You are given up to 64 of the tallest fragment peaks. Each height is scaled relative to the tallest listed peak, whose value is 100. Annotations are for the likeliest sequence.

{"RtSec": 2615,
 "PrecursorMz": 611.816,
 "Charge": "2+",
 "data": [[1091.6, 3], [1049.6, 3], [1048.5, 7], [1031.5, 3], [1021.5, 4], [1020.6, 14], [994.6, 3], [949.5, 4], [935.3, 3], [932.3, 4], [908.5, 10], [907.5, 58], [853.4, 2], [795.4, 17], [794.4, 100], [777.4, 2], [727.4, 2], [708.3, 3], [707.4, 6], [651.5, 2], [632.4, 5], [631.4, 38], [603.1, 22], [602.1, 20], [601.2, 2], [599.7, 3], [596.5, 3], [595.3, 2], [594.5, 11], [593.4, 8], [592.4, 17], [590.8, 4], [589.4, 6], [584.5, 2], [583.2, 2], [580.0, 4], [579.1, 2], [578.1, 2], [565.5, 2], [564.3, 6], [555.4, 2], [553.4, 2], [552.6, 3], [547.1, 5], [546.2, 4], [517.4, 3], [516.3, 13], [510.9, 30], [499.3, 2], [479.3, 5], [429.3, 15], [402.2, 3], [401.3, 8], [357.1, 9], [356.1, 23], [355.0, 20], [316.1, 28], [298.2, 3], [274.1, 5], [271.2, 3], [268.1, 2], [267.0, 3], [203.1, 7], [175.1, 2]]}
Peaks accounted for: 274.1: y2 +VR; 402.2: y3 +Q; 516.3: y4 +N; 631.4: y5 +D; 794.4: y6 +Y; 907.5: y7 +L; 1020.6: y8 +I; 510.9: y8++; 1091.6: y9 +A; 203.1: b2 +MA; 316.1: b3 +I; 429.3: b4 +L; 592.4: b5 +Y; 707.4: b6 +D; 949.5: b8 +NQ; 1048.5: b9 +V; 499.3: y4-NH3; 777.4: y6-NH3; 298.2: b3-H2O; 1031.5: b9-NH3; 401.3: a4; 564.3: a5; 603.1: parent-H2O++; 517.4: y4 isotope; 593.4: b5 isotope; 632.4: y5 isotope; 708.3: b6 isotope; 795.4: y6 isotope; 908.5: y7 isotope; 1021.5: y8 isotope; 1049.6: b9 isotope
Match: MAILYDNQVR
Certainty: 99%
Runners-up: none
Formula: C53H87N15O16S
Matched intensity: 73%
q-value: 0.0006
Source protein: Alpha-1,4 glucan phosphorylase (SAMN02745229_03087, A0A1M6B4F3)
Position in protein: 418-427
Protein's organism: Butyrivibrio fibrisolvens
Observed mass: 1221.617 Da
Order not shown by the fragments: none

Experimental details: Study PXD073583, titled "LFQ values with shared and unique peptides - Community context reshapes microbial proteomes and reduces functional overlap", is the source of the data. Conditions of this sample: medium: YCFA medium. The enzyme used for digestion was trypsin. Fragmentation type: CID. Fragments were measured at unit resolution, so match them within 0.5 m/z.